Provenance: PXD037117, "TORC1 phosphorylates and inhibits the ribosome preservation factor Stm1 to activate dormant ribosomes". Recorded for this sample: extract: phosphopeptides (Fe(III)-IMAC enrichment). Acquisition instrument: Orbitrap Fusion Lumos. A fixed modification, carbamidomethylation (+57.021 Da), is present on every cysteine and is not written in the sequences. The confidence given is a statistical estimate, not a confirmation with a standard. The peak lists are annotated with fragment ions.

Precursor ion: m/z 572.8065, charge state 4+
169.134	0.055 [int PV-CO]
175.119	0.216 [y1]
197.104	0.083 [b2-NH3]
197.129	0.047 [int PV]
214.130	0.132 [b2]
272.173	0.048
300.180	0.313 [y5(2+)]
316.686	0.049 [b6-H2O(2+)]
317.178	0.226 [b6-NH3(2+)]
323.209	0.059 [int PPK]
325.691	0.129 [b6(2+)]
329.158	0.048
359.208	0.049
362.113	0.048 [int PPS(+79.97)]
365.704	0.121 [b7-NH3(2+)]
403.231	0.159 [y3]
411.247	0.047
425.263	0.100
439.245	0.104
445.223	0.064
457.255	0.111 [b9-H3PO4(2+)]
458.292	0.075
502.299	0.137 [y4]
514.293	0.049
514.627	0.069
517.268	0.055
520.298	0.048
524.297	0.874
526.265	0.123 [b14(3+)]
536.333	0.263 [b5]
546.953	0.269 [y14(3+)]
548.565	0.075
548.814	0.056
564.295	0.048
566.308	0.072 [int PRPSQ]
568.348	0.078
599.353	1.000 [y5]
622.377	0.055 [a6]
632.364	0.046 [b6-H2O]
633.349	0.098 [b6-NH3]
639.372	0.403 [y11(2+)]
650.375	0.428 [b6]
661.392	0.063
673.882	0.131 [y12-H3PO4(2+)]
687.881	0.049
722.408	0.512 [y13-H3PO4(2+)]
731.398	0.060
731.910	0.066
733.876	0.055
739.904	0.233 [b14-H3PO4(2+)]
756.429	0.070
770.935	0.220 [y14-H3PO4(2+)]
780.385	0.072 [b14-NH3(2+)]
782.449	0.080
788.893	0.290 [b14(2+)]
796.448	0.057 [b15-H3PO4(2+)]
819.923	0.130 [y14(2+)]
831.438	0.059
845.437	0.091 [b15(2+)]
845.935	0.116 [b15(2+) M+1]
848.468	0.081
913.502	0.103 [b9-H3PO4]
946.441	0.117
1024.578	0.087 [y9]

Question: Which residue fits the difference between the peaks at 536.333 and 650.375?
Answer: gap=114.042; residue=asparagine (N); residue mass=114.043

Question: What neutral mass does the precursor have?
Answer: 2287.197 Da; that is (m/z − 1.00728) times 4.

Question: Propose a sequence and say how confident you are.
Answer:
1. GRPPKNPPS(+79.97)PRPSQLPVLDR, probability 0.99

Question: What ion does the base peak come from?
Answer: m/z 599.353 is due to y5, that is, the last 5 residues (PVLDR), charge 1+.

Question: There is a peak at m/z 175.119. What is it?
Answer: The peak at m/z 175.119 is the ion y1, which here means the last residue (R), charge 1+.